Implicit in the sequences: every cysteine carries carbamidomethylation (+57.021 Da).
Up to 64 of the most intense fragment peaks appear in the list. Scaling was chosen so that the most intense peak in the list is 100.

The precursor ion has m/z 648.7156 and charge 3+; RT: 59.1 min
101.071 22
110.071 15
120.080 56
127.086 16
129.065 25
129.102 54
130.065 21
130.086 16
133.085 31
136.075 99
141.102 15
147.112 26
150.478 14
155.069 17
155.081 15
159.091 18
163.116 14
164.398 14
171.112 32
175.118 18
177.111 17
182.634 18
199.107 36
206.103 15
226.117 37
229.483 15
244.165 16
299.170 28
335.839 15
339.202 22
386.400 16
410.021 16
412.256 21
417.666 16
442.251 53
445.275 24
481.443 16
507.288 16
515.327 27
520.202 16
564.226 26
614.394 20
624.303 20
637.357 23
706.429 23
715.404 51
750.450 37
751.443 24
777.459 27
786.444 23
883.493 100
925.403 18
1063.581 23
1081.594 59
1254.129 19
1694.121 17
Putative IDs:
1. GPAIVAQIIPTPAAQAGQIK 99%
PTMs: none; Formula: C88H150N24O25; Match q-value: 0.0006
What each peak is: 147.112 y(1), 445.275 y(4), 715.404 y(7), 786.444 y(8), 883.493 y(9), 442.251 y(9) 2+, 1081.594 y(11), 155.081 b(2), 226.117 b(3), 339.202 b(4), 637.357 b(7), 750.450 b(8), 129.102 y(1)-H2O, 130.086 y(1)-NH3, 1063.581 y(11)-H2O, 127.086 a(2), 299.170 internal VAQ, 412.256 internal IVAQ, 101.071 immonium Q

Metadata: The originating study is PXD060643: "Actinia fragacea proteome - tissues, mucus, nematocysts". The sample was sourced from Actinia fragacea. Sample details: extract: SDT buffer protein extract, trypsin digest. The proteins were cleaved with trypsin. The measurements were made on Q Exactive HF.